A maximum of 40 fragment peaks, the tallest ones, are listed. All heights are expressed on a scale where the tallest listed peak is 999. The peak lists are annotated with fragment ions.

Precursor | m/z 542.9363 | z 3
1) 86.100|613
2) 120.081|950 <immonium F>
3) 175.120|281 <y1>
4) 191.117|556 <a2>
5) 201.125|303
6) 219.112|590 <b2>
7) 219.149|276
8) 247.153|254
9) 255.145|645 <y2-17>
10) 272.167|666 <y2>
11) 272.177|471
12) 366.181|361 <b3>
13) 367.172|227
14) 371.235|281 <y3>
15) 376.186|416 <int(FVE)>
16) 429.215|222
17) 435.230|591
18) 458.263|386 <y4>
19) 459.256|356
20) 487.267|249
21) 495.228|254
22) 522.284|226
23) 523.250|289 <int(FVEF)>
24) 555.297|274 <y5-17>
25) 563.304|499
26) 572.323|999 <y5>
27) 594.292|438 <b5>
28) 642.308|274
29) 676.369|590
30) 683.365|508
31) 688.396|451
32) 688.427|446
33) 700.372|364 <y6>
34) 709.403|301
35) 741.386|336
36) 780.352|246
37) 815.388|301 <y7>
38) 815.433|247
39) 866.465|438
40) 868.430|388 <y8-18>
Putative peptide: FAFVEFADQNSVPR 0.99
Mods: none; Monoisotopic mass: 1625.7838 Da; Share of listed intensity explained: 49%; Bonds covered: 10 of 13; Protein match: Splicing regulatory glutamine/lysine-rich protein 1 (SREK1, Q8WXA9); Protein positions: 108-121; Species: Homo sapiens

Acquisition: Organism of origin: Homo sapiens. Cleaved with trypsin. Spectra were acquired on TripleTOF 5600.